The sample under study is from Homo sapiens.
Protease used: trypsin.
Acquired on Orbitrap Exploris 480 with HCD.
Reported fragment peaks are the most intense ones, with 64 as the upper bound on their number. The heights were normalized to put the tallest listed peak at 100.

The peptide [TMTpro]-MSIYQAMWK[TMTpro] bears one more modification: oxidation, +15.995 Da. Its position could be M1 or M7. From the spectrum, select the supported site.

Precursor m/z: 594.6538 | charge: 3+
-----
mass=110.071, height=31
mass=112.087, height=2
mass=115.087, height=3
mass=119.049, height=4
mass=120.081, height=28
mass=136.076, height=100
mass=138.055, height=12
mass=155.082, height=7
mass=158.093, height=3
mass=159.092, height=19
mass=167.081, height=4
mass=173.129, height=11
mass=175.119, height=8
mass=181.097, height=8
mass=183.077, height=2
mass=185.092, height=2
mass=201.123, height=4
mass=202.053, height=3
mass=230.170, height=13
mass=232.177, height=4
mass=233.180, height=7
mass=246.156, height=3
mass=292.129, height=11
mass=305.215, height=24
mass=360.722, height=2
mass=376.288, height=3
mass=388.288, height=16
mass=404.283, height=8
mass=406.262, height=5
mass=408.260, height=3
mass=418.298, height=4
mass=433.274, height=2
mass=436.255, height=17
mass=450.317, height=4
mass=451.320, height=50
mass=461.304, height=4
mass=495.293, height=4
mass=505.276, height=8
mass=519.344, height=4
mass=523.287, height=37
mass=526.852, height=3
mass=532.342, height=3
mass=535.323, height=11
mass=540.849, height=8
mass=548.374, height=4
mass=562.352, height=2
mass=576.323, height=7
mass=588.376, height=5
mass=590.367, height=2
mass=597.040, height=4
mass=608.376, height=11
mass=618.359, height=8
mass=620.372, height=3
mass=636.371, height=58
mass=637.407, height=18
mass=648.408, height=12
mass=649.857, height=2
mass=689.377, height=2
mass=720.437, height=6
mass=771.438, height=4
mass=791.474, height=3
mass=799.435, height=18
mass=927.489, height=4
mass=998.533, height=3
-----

The site is M7, and the peptide is written [TMTpro]-MSIYQAM[Oxidation]WK[TMTpro]. Checked against b_2 at 523.287, b_3 at 636.371 and b_4 at 799.435: M7 fits, no fit for M1.

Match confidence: high, 99%
Fragment annotation: {"imm(Y)": 136.076, "imm(W)": 159.092, "int(SI-CO)": 173.129, "int(SI)": 201.123, "int(YQ)": 292.129, "intact tag": 305.215, "a_1": 408.260, "b_1": 436.255, "y_1": 451.320, "a_2": 495.293, "b_2-H2O": 505.276, "b_2": 523.287, "a_3": 608.376, "b_3-H2O": 618.359, "y_2-NH3": 620.372, "b_3": 636.371, "y_3-CH4SO": 720.437, "a_4": 771.438, "y_4-CH4SO": 791.474, "b_4": 799.435, "b_5": 927.489, "b_6": 998.533}